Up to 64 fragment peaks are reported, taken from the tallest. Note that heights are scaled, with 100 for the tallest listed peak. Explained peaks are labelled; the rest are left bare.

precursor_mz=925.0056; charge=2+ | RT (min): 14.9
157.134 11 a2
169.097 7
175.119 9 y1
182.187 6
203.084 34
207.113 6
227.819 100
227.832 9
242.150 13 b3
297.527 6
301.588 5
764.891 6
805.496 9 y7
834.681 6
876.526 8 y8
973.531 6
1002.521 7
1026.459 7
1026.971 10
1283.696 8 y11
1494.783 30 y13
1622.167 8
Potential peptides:
1. ALGIPNEMFATLFVIGR (probable, 90%)
Formula: C86H137N21O22S
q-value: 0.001
Neutral mass: 1847.997 Da
Order taken from the database: A1-G3, P5-N6, E7-F9, T11-G16

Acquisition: Species of origin: Campylobacter jejuni. Recorded for this sample: material: bacterial colonies isolated from retail chicken meat; medium: selective agar, microaerobic, 37 °C; extract: whole-cell lysate, in-gel trypsin digest. The sample was digested using trypsin. Analysis was carried out on Orbitrap Exploris 240.